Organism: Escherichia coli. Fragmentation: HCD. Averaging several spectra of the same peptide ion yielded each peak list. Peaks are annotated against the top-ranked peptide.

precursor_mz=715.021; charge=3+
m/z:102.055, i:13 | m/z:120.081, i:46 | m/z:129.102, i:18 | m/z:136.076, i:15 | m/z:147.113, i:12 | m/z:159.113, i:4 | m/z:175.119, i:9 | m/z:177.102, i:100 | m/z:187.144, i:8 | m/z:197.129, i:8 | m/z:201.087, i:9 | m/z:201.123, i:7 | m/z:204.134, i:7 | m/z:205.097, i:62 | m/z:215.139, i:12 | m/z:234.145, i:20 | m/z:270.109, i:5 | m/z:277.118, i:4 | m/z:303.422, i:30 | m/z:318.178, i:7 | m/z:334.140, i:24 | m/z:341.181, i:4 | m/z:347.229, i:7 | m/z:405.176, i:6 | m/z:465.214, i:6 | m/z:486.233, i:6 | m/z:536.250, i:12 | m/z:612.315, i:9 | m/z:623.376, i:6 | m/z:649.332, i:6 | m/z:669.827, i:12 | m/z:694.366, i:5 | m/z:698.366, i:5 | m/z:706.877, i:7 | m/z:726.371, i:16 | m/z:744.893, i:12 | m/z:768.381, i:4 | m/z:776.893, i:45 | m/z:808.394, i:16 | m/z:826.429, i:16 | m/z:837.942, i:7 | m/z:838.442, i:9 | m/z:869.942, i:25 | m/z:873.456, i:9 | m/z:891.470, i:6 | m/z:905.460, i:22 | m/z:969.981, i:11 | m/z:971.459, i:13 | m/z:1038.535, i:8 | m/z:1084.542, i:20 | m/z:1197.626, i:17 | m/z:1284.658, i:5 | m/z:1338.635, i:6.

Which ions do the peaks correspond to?
147.11 y1+ +K | 204.13 y2+ +G | 318.18 y3+ +N | 465.21 y4+ +M[+15.9949] | 536.25 y5+ +A | 649.33 y6+ +L | 891.47 y8+ +NK | 1038.54 y9+ +F | 612.32 y11++ +NA | 1338.64 y12+ +D | 669.83 y12++ | 726.37 y13++ +L | 776.89 y14++ +T | 826.43 y15++ +V | 869.94 y16++ +S | 905.46 y17++ +A | 969.98 y18++ +E | 205.10 b2+ +GF | 334.14 b3+ +E | 405.18 b4+ +A | 129.10 y1-H2O+ | 694.37 y13-CH4SO++ | 744.89 y14-CH4SO++ | 768.38 y14-NH3++ | 837.94 y16-CH4SO++ | 873.46 y17-CH4SO++ | 177.10 a2+ | 187.14 internal-TL-CO | 197.13 internal-TL-H2O | 201.09 internal-EA | 201.12 internal-VT | 215.14 internal-TL | 277.12 internal-FE | 102.06 imm. E | 120.08 imm. F | 838.44 y16-CH4SO++ isotope

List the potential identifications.
GFEASVTLDNAFNKLAM[+15.9949]NGK - near certain

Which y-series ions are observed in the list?
y1, y2, y3, y4, y5, y6, y8, y9, y11, y12, y13, y14, y15, y16, y17 and y18.